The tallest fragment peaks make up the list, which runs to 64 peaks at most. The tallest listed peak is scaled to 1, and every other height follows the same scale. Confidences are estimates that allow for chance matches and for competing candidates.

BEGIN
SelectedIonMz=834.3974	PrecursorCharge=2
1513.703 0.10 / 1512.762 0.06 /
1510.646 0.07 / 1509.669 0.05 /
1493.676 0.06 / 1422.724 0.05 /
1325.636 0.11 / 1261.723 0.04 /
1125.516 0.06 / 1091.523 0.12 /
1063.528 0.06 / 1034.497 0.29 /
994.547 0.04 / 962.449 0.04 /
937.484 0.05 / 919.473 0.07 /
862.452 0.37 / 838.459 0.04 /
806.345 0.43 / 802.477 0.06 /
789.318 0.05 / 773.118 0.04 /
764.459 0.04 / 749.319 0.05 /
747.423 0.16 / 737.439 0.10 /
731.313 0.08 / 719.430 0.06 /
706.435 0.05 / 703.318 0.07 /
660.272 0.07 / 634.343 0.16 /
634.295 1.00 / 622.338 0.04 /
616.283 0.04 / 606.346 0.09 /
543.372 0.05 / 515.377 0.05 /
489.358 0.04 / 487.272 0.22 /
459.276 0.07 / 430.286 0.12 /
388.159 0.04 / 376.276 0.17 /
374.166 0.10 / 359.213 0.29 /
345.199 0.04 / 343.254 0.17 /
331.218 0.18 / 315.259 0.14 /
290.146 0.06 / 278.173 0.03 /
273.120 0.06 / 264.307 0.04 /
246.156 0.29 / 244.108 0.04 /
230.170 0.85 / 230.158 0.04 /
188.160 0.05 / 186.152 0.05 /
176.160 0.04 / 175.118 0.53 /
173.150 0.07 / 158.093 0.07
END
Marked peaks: y1 +R at 175.12, y2 +D at 290.15, y5 +GWT at 634.30, y6 +D at 749.32, y7 +G at 806.35, b1 +[TMT6plex]-E at 359.21, b2 +Q at 487.27, b3 +F at 634.34, b4 +L at 747.42, b5 +D at 862.45, b6 +G at 919.47, b7 +D at 1034.50, b8 +G at 1091.52, b11 +WTD at 1493.68, y1-NH3 at 158.09, y2-NH3 at 273.12, y3-NH3 at 374.17, y5-H2O at 616.28, y6-H2O at 731.31, y7-NH3 at 789.32, a1 at 331.22, a2 at 459.28, a3 at 606.35, a4 at 719.43, a8 at 1063.53, internal GW at 244.11, tag ion at 230.17
Peptide matches:
* [TMT6plex]-EQFLDGDGWTDR, confident, 99%
Mods: a TMT 6/10/11-plex tag on the N-terminus
Chemical formula: C70[13C]4H107N18[15N]O25
Calculated mass: 1666.7790 Da
Mass error: +0.7 ppm
Intensity explained: 68%
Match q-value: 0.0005
Precursor neutral mass: 1666.780 Da
Order taken from the database: W9-T10

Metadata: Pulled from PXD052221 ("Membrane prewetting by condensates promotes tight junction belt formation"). Sample source (organism): Canis lupus familiaris. Conditions of this sample: strain: MDCK-II. The digestion used trypsin. Instrument for these spectra: Orbitrap Fusion Lumos.